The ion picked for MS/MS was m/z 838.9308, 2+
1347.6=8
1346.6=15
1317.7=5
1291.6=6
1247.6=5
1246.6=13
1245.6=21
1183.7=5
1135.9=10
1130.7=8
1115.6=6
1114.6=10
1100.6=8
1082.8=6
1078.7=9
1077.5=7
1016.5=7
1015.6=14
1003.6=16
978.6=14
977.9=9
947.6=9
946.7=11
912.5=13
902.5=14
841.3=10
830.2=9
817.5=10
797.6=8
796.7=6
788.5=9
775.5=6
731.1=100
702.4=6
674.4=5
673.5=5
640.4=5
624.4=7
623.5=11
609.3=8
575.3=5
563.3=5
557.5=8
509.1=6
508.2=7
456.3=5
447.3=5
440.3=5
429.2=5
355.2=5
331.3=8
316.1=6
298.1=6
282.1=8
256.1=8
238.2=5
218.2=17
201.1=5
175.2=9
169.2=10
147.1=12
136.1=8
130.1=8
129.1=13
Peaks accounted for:
mz,ion
129.1,y1-H2O
147.1,y1
201.1,y2-NH3
218.2,y2
331.3,y3
456.3,b4-H2O
563.3,y5
609.3,b11^2+
674.4,b6
731.1,y13^2+
775.5,y7
788.5,y14^2+
830.2,parent-H2O^2+
902.5,b8
1003.6,y9
1015.6,b9
1016.5,b9 13C
1114.6,b10
1346.6,b12
1347.6,b12 13C
Best hit: TDTRAEIDLVCELAK
Assignment confidence: 99%
Monoisotopic mass: 1675.8451 Da; Bonds covered: 10 of 14; Organism: Mus musculus; Precursor neutral mass: 1675.847 Da; Order not shown by the fragments: T3-E6, I7-D8

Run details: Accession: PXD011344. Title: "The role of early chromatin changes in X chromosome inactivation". This sample is of Mus musculus origin. The study examines the order of chromatin and transcription changes during X chromosome loss of activity, induced by doxycycline-driven Xist expression in female mouse embryonic stem cells. To find HDAC3 interaction partners, anti-FLAG immunoprecipitations from endogenously 3xFLAG-tagged HDAC3 cells were compared with untagged parental cells by label-free mass spectrometry, in five replicates each. The sample: strain: TX1072 female embryonic stem cell line or derived clone; material: embryonic stem cell nuclear extract; extract: anti-FLAG immunoprecipitation, on-bead digest. The proteins underwent trypsin digestion. Instrument: Orbitrap Fusion (fragmentation by HCD). Fragments were measured at unit resolution, so match them within 0.5 m/z.